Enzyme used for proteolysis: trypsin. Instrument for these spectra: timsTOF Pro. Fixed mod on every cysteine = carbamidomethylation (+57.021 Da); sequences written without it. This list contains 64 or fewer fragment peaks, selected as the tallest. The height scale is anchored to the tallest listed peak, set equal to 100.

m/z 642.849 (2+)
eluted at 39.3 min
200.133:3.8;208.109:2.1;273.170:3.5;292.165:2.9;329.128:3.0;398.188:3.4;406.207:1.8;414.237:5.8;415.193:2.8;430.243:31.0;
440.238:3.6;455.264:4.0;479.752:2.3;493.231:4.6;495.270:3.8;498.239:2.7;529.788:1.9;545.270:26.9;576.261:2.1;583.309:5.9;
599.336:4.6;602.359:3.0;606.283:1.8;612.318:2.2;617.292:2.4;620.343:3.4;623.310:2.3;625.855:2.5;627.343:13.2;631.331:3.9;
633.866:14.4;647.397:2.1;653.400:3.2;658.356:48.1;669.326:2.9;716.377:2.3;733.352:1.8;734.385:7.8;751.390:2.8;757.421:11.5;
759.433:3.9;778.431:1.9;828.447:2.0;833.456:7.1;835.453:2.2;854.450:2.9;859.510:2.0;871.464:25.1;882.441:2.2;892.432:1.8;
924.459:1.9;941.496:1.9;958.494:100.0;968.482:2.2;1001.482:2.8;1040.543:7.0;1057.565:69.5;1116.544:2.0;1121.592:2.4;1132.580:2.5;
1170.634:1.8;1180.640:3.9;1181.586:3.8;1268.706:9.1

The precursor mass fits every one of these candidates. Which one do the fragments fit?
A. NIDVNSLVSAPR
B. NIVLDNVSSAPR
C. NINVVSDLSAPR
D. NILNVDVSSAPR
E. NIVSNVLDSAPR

Candidate E: NIVSNVLDSAPR. b and y ions matched: 3 for A, 5 for B, 5 for C, 4 for D and 11 for E.

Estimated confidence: 0.99
Fragment matches: 430.24 is y4; 545.27 is y5; 658.36 is y6; 757.42 is y7; 871.46 is y8; 958.49 is y9; 479.75 is y9^2+; 1057.57 is y10; 1170.63 is y11; 414.24 is b4; 627.34 is b6; 854.45 is y8-NH3; 1040.54 is y10-NH3